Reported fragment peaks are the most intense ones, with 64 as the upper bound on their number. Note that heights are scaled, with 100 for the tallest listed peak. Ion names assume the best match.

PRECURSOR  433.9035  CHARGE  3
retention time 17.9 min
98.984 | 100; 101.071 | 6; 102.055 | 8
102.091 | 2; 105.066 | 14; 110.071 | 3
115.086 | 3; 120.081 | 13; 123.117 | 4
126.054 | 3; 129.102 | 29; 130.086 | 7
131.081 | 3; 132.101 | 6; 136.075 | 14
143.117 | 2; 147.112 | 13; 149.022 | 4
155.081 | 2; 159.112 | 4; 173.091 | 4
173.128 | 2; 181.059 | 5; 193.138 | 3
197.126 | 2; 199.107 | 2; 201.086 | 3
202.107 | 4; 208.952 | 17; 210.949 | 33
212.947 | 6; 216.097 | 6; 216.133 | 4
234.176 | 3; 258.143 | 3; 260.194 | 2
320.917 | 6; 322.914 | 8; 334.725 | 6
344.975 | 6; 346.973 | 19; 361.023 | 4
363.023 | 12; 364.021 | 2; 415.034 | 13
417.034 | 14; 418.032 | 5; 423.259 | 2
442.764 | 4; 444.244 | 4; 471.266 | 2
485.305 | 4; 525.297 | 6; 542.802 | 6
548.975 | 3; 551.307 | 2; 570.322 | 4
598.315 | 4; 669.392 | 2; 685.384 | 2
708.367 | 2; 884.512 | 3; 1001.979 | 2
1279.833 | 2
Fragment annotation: y1 147.112, y2 260.194, y3 423.259, y4 570.322, y5 669.392, y7 884.512, y7^2 442.764, y9^2 542.802, b2 216.097, y1-H2O 129.102, y1-NH3 130.086, y10-NH3^2 598.315, imm. Q 101.071, imm. E 102.055, imm. F 120.081, imm. Y 136.075
Rank 1: SQAESKVFYLK
Probability correct: 99%
Alternatives: n/a
Modifications: none
Molecular formula: C60H94N14O18
Calculated mass: 1298.6871 Da
Cleavages seen: 7 of 10
Protein match: 14-3-3 protein zeta/delta (YWHAZ, P63104)
Position in protein: 110-120

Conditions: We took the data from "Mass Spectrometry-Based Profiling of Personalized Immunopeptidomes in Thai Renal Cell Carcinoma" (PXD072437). This sample is of Homo sapiens origin. Sample details: material: kidney tumour tissue; clinical group: renal cell carcinoma; extract: HLA class I immunopeptides (W6/32 immunoprecipitation); fraction: 2. Enzyme: none (no digestion step). Instrument | Q Exactive HF.